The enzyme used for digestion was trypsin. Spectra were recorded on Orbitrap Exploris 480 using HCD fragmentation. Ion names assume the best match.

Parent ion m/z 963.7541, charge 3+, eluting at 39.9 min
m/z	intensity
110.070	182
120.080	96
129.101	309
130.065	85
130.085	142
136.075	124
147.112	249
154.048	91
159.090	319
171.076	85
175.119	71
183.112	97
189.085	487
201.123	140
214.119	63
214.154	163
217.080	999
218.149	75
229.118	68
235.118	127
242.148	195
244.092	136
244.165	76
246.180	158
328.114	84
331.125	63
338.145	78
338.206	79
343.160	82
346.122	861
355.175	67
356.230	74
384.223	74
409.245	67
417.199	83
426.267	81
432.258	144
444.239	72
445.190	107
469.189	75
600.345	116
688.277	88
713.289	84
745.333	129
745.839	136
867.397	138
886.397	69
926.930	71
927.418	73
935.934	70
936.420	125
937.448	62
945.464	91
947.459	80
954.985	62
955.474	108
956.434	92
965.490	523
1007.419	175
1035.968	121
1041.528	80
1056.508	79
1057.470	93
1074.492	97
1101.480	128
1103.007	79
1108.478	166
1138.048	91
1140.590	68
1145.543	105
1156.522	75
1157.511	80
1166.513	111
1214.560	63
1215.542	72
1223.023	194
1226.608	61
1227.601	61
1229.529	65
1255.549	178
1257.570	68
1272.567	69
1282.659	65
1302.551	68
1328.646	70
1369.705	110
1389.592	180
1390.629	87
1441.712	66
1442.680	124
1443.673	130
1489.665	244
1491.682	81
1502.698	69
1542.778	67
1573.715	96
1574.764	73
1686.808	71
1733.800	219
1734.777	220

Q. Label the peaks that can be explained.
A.
y1	147.112
y2	246.180
y3	432.258
y5	600.345
y9	1108.478
y10	1255.549
y12	1489.665
y12++	745.333
y14++	867.397
y15++	935.934
y17++	1035.968
y18++	1101.480
y20++	1223.023
y21++	1272.567
b2	217.080
b3	346.122
b4	445.190
b6	688.277
y1-H2O	129.101
y1-NH3	130.085
y15-NH3++	927.418
b3-H2O	328.114
a2	189.085
a4	417.199
int(EV-CO)	201.123
int(VN)	214.119
int(EV)	229.118
int(HP)	235.118
int(NE)	244.092
int(AEH)	338.145
int(EVN)	343.160
int(PAW)	355.175
Imm-H	110.070
Imm-F	120.080
Imm-W	159.090
y12++ isotope	745.839

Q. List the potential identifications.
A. SEEVNEMAEHPFPHFTSC[Carbamidomethyl]C[Carbamidomethyl]PAWVK
Match confidence: 99%

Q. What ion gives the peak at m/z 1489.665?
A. The peak at m/z 1489.665 is assigned to y12, which represents the last 12 residues (PHFTSCCPAWVK), charge 1+.